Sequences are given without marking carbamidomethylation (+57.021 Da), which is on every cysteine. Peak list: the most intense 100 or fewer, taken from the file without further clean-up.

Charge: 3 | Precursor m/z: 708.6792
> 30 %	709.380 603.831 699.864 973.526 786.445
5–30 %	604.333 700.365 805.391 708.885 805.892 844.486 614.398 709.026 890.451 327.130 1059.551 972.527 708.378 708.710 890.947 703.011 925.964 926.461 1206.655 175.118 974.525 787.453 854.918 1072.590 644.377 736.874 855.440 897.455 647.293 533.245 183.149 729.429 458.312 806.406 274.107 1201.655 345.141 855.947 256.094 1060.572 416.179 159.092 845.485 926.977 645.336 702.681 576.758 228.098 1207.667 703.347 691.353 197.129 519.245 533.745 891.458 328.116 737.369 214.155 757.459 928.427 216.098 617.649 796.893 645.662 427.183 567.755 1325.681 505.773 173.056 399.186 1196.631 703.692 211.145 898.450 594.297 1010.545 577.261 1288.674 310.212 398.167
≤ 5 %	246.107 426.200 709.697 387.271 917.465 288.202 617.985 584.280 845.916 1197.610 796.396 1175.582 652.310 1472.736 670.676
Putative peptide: DGTAAVHFEHSWGDGVAVLR [99%]
Mods: none; Formula: C94H138N28O29; Theoretical neutral mass: 2123.0185 Da; Mass error: -1.3 ppm; Share of listed intensity explained: 41%; Source protein: Carnitine O-palmitoyltransferase 2, mitochondrial (Cpt2, G3GTN3); Protein positions: 364-383; Protein's organism: Cricetulus griseus; Order taken from the database: D1-G2, G15-V16
Fragment annotation: 175.118 -> y1 +R, 288.202 -> y2 +L, 387.271 -> y3 +V, 458.312 -> y4 +A, 614.398 -> y6 +GV, 729.429 -> y7 +D, 786.445 -> y8 +G, 972.527 -> y9 +W, 1059.551 -> y10 +S, 1196.631 -> y11 +H, 1325.681 -> y12 +E, 1472.736 -> y13 +F, 736.874 -> y13++, 805.391 -> y14++ +H, 854.918 -> y15++ +V, 890.451 -> y16++ +A, 925.964 -> y17++ +A, 617.649 -> y17+++, 173.056 -> b2 +DG, 274.107 -> b3 +T, 345.141 -> b4 +A, 416.179 -> b5 +A, 652.310 -> b7 +VH, 928.427 -> b9 +FE, 533.245 -> b10++ +H, 576.758 -> b11++ +S, 796.396 -> y14-H2O++, 796.893 -> y14-NH3++, 845.916 -> y15-H2O++, 917.465 -> y17-NH3++, 256.094 -> b3-H2O, 327.130 -> b4-H2O, 398.167 -> b5-H2O, 567.755 -> b11-H2O++, 246.107 -> a3, 702.681 -> parent-H2O+++, 703.011 -> parent-NH3+++, 159.092 -> Imm-W, 533.745 -> b10++ 13C, 577.261 -> b11++ 13C, 617.985 -> y17+++ 13C, 703.347 -> parent-NH3+++ 13C, 737.369 -> y13++ 13C, 787.453 -> y8 13C, 805.892 -> y14++ 13C, 890.947 -> y16++ 13C, 926.461 -> y17++ 13C

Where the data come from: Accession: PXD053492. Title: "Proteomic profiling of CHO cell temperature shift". The specimen is from Cricetulus griseus. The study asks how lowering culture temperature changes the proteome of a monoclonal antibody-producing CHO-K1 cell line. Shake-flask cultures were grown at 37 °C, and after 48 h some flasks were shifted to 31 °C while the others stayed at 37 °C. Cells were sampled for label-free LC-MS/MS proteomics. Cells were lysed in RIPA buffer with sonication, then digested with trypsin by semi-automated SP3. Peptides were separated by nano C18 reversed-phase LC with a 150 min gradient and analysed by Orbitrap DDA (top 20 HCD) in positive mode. Peptides were generated by digestion with trypsin. Instrument = Orbitrap Eclipse; fragmentation = HCD.